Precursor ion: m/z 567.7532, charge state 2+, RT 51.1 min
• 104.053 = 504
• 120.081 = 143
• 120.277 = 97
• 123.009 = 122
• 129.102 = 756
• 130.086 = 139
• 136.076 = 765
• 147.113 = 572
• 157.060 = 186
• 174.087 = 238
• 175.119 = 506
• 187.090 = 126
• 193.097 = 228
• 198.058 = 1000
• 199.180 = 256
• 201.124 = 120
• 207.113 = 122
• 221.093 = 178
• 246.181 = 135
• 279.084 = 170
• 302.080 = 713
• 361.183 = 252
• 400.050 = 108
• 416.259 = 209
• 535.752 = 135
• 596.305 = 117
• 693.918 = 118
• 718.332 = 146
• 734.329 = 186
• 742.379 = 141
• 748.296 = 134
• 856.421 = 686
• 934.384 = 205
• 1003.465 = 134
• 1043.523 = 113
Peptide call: MM(ox)NYMTTVK
Assignment confidence: 70%
Lower-ranked matches: M(ox)MNYMTTVK (25%)
Observed mass: 1133.492 Da
Peaks accounted for, assuming the first:
147.113	y1
246.181	y2
742.379	y6
856.421	y7
1003.465	y8
279.084	b2
129.102	y1-H2O
130.086	y1-NH3
535.752	parent-CH4SO^2+
104.053	imm(M)
136.076	imm(Y)

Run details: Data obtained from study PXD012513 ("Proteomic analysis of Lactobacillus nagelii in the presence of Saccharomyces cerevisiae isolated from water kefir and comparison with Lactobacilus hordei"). Experimental condition: organism: Liquorilactobacillus hordei; strain: TMW 1.1822; material: whole culture cells; treatment: none (single culture); time: 10 hour; medium: water kefir medium. Enzyme used for proteolysis: trypsin. The fragmentation method was HCD, and the measurements were made on Q Exactive HF.